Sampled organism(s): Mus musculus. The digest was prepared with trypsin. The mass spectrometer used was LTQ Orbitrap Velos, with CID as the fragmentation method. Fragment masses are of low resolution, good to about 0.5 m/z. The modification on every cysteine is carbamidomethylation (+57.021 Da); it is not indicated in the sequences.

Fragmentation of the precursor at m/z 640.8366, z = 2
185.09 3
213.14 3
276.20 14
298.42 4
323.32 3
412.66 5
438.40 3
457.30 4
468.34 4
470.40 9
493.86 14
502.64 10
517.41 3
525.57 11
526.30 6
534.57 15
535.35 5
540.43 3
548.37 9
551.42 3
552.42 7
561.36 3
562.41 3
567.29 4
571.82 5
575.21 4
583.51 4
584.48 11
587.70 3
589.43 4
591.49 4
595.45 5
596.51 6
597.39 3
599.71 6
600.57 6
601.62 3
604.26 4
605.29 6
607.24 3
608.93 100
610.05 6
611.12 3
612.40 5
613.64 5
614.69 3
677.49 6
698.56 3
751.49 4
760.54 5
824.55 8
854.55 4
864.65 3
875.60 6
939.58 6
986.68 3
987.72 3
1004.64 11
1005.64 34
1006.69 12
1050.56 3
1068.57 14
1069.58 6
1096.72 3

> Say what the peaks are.
1068.57 y_8, 584.48 y_9(2+), 548.37 y_4, 470.40 y_7(2+), 824.55 y_6, 677.49 y_5, 939.58 y_7, 1069.58 y_8 isotope, 298.42 y_2, 604.26 b_5, 457.30 b_4, 1050.56 y_8-H2O, 1096.72 b_9, 213.14 b_2

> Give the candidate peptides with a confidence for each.
LVEDM[+15.9949]ENK[+8.0142]IR[+10.0083] - very high

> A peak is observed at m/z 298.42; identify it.
The ion y_2 accounts for m/z 298.42: the last 2 residues (IR), charge 1+.

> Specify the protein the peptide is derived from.
F-actin-capping protein subunit beta (Capzb, P47757), residues 216 to 225.

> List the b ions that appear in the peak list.
b2, b4, b5 and b9.

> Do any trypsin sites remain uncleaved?
No site was missed.